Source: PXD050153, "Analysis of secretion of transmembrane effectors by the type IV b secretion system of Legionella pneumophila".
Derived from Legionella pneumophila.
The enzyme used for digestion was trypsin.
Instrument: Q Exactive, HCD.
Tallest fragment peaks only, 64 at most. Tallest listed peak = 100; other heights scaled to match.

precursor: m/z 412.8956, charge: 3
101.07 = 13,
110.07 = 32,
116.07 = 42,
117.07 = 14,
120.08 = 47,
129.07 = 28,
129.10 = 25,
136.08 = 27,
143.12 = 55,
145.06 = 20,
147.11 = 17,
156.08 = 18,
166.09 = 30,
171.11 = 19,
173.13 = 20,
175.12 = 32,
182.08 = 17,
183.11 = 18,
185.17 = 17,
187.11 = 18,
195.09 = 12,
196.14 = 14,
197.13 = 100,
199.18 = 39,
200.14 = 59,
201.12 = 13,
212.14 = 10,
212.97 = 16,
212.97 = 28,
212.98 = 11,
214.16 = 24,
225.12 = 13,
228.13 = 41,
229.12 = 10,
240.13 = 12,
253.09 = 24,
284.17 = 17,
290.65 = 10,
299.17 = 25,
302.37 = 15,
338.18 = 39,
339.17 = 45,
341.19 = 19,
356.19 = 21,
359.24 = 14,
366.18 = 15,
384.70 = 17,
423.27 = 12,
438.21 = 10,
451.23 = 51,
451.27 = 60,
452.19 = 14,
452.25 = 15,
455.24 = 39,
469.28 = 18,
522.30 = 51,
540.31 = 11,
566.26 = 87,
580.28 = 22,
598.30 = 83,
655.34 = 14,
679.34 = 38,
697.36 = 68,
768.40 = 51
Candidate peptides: {"QINLAVE[Methyl]NGHK": 0.90}
Formula: C53H89N17O17
Intensity explained: 52%
Cleavages seen: 8 of 10
Neutral mass: 1235.665 Da
Assigned peaks: a1 at 101.07; imm(H) at 110.07; y1-H2O at 129.10; int. AV-CO at 143.12; y1 at 147.11; int. AV at 171.11; int. GH at 195.09; int. IN-CO at 200.14; a2 at 214.16; b2-NH3 at 225.12; int. IN at 228.13; y2 at 284.17; y5-H2O^2+ at 290.65; int. NLA at 299.17; b3-H2O at 338.18; b3-NH3 at 339.17; y3 at 341.19; b3 at 356.19; y7^2+ at 384.70; y4-NH3 at 438.21; b4-H2O at 451.27; int. E[Methyl]NGH at 452.19; b4-NH3 at 452.25; y4 at 455.24; b4 at 469.28; b5-H2O at 522.30; b5 at 540.31; y5-H2O at 580.28; y5 at 598.30; y6 at 697.36; y7 at 768.40